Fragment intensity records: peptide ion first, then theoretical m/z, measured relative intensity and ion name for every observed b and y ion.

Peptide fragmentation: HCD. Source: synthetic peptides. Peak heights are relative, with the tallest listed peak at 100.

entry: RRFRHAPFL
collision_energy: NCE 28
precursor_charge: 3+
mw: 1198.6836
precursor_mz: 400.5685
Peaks
132.102|100 = y1
279.170|23 = y2
308.693|12 = b4^2
376.223|28 = y3
377.223|36 = b5^2
412.741|46 = b6^2
461.268|17 = b7^2
534.802|92 = b8^2

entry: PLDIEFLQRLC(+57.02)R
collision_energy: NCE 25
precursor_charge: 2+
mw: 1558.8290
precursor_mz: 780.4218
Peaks
175.119|18 = y1
211.144|3 = b2
326.171|9 = b3
335.150|3 = y2
439.255|3 = b4
448.234|2 = y3
496.777|13 = y7^2
556.809|1 = b9^2
568.298|4 = b5
604.335|2 = y4
617.840|100 = y9^2
675.353|9 = y10^2
693.366|2 = b11^2
715.366|8 = b6
731.895|2 = y11^2
732.393|2 = y5
828.450|3 = b7
992.546|4 = y7
1112.610|3 = b9
1121.588|2 = y8
1225.694|2 = b10
1385.725|6 = b11

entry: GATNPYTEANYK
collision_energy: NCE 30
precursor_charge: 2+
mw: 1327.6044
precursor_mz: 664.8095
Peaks
129.066|11 = b2
147.113|20 = y1
230.114|15 = b3
310.176|8 = y2
344.156|4 = b4
424.219|11 = y3
493.235|39 = y8^2
495.256|13 = y4
624.299|7 = y5
636.299|6 = y11^2
725.346|22 = y6
888.410|15 = y7
985.463|100 = y8
1099.505|7 = y9

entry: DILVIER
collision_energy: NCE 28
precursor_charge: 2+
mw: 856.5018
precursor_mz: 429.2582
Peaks
175.119|5 = y1
229.118|77 = b2
315.203|16 = y5^2
371.745|6 = y6^2
629.398|100 = y5
742.482|1 = y6

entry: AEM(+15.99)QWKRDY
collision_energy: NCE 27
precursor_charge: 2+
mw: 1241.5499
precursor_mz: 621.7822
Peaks
182.081|6 = y1
201.087|31 = b2
297.108|4 = y2
348.122|25 = b3
453.209|58 = y3
473.732|22 = b7^2
476.181|17 = b4
521.742|100 = y7^2
531.245|61 = b8^2
581.304|63 = y4
586.264|33 = y8^2
662.260|12 = b5
767.383|56 = y5
895.442|45 = y6
1042.477|23 = y7

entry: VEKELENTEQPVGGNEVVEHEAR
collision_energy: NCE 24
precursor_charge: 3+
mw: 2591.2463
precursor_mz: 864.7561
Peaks
486.256|10 = b4
512.258|11 = y4
598.786|23 = y11^2
600.791|11 = b10^2
641.300|18 = y5
696.847|100 = y13^2
728.383|12 = b6
740.369|14 = y6
760.876|25 = y14^2
825.398|9 = y15^2
839.437|13 = y7
842.425|8 = b7
875.921|11 = y16^2
877.416|9 = b16^2
932.943|17 = y17^2
1054.006|18 = y19^2
1072.516|15 = b9
1118.527|13 = y20^2
1182.575|21 = y21^2
1196.565|32 = y11
1200.574|27 = b10
1392.687|27 = y13

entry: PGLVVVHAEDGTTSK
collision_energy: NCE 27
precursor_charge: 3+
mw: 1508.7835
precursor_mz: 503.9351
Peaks
147.113|6 = y1
155.081|24 = b2
234.145|7 = y2
268.166|16 = b3
335.193|3 = y3
351.719|29 = b7^2
367.234|11 = b4
387.237|9 = b8^2
404.688|1 = y8^2
436.240|1 = y4
451.758|4 = b9^2
466.302|15 = b5
473.217|33 = y9^2
493.262|11 = y5
509.272|6 = b10^2
522.751|16 = y10^2
537.783|1 = b11^2
565.371|13 = b6
572.286|27 = y11^2
588.306|2 = b12^2
608.289|7 = y6
621.820|38 = y12^2
638.830|1 = b13^2
678.362|30 = y13^2
702.430|1 = b7
706.873|100 = y14^2
737.331|14 = y7
773.467|1 = b8
808.368|34 = y8
902.509|1 = b9
945.427|16 = y9
1017.536|1 = b10
1044.496|7 = y10
1074.558|1 = b11
1143.564|3 = y11
1175.605|1 = b12
1242.632|1 = y12

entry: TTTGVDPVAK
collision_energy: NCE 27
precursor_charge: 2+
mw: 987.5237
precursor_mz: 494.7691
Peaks
147.113|5 = y1
203.103|57 = b2
218.150|7 = y2
304.150|1 = b3
314.687|1 = y6^2
317.218|1 = y3
343.198|1 = y7^2
361.172|2 = b4
393.721|20 = y8^2
414.271|42 = y4
444.245|5 = y9^2
460.240|1 = b5
529.298|17 = y5
575.267|1 = b6
628.366|11 = y6
685.388|46 = y7
771.388|1 = b8
786.436|100 = y8
842.425|1 = b9
887.483|3 = y9

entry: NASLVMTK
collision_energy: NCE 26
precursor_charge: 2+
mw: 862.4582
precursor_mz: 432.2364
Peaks
147.113|8 = y1
186.087|31 = b2
239.638|1 = y4^2
248.160|22 = y2
273.119|3 = b3
296.180|1 = y5^2
339.696|1 = y6^2
375.215|1 = y7^2
379.201|38 = y3
386.203|1 = b4
478.269|31 = y4
485.272|1 = b5
591.353|28 = y5
678.385|100 = y6
749.423|20 = y7

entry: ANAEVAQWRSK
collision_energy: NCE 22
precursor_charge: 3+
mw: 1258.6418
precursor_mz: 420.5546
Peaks
147.113|2 = y1
186.087|21 = b2
234.145|1 = y2
257.124|4 = b3
288.666|1 = y4^2
352.696|4 = y5^2
388.214|23 = y6^2
390.246|1 = y3
437.748|63 = y7^2
502.270|23 = y8^2
537.788|100 = y9^2
576.325|6 = y4
594.810|38 = y10^2
704.384|4 = y5
775.421|7 = y6
874.489|3 = y7